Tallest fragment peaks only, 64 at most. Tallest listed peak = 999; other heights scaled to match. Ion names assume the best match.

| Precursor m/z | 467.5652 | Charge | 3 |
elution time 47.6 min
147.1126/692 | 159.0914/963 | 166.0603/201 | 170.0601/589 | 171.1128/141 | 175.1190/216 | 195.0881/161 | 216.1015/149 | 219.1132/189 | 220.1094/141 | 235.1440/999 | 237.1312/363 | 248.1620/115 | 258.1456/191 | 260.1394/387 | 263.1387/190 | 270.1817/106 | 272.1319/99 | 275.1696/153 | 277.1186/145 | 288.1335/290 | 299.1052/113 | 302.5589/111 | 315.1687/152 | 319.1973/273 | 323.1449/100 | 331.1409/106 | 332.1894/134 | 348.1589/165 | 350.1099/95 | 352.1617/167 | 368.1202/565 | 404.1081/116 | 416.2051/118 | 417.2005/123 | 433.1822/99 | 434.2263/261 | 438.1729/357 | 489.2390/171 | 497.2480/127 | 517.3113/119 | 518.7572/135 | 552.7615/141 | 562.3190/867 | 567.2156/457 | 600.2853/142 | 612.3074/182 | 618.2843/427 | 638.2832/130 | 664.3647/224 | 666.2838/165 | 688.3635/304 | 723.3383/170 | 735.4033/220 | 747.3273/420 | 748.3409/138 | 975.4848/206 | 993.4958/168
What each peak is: 147.1126: y1 +K, 275.1696: y2 +Q, 664.3647: y5 +FEI, 735.4033: y6 +A, 195.0881: b2 +HG, 323.1449: b4 +GA, 438.1729: b5 +N(deam), 567.2156: b6 +E, 666.2838: b7 +V, 258.1456: y2-NH3
Hits: {"HGGAN(deam)EVAFEIQK": "secure"}
Chemical formula: C61H93N17O21 | Calculated monoisotopic mass: 1399.6732 Da | Share of listed intensity explained: 19% | Source protein: Citrate synthase (prpC, Q1LN07) | Position in protein: 231-243 | Species: Cupriavidus metallidurans | Observed mass: 1399.674 Da | Residues the ladder does not order: H1-G2, G3-A4, F9-I11

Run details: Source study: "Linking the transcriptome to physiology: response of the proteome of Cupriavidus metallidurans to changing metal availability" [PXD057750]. This sample is of Cupriavidus metallidurans CH34 origin. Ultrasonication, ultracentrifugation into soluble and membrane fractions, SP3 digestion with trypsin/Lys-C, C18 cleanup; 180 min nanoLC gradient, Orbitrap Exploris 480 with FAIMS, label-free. Sample details: medium: Tris-buffered mineral salt medium with sodium gluconate. Digest: trypsin. Spectra were acquired by HCD fragmentation; the instrument was Orbitrap Exploris 480.